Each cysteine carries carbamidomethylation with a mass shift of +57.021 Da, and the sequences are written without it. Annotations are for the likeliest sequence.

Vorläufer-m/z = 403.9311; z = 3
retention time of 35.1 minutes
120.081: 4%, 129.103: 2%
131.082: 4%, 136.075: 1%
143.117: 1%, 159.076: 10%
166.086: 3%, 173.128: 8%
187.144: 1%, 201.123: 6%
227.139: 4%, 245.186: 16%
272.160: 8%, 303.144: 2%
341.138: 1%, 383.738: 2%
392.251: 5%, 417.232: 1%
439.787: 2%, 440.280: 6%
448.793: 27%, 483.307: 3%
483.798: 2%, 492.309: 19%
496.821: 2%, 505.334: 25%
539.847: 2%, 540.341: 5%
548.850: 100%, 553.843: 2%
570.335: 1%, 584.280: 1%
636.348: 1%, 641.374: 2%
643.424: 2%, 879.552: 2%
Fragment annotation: y6 at 643.424, y8^2 at 448.793, y9^2 at 505.334, y10^2 at 548.850, b2 at 201.123, b10^2 at 539.847, y8-17 at 879.552, y8-17^2 at 440.280, y9-17^2 at 496.821, y10-17^2 at 540.341, a2 at 173.128
Rank 1: ISLPRGKGIRL
Certainty: high
Elemental formula: C54H100N18O13
Calculated mass: 1208.7717 Da
Precursor mass error: -0.2 ppm
Residues the ladder does not order: P4-R5, G6-R10

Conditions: Source species: Homo sapiens. Experimental condition: strain: HEK 293T; extract: chymotrypsin digest. Protein digestion was performed with chymotrypsin. Data were collected with HCD fragmentation on Q Exactive.